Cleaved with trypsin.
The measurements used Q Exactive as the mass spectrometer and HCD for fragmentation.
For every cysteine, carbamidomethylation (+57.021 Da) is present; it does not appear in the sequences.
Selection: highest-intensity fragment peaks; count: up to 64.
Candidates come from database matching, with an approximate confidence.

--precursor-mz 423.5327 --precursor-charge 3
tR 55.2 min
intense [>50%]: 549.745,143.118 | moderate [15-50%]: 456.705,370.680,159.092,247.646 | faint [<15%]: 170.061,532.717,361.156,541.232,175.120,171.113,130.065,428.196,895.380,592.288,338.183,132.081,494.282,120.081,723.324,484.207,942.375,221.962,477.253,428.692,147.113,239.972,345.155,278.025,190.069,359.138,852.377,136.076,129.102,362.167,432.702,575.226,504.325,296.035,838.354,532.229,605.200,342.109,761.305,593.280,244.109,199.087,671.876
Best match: GIWGDMDRYR (confident, 99%)
Mods: none
Formula: C55H81N17O16S
Monoisotopic mass: 1267.5768 Da
Share of listed intensity explained: 79%
Cleavages seen: 7 of 9
Neutral mass: 1267.576 Da
Order not fixed by the main ion series: G1-I2, M6-D7
Matched peaks:
ion	m/z
Imm-Y	136.076
a2+	143.118
Imm-W	159.092
b2+	171.113
y1+	175.120
internal-WG	244.109
y3++	247.646
y2+	338.183
internal-WGD	359.138
y5-NH3++	362.167
y5++	370.680
y6++	428.196
y7++	456.705
y3+	494.282
y8-NH3++	541.232
y8++	549.745
y4-NH3+	592.288
y5-NH3+	723.324
y6-NH3+	838.354
y7-NH3+	895.380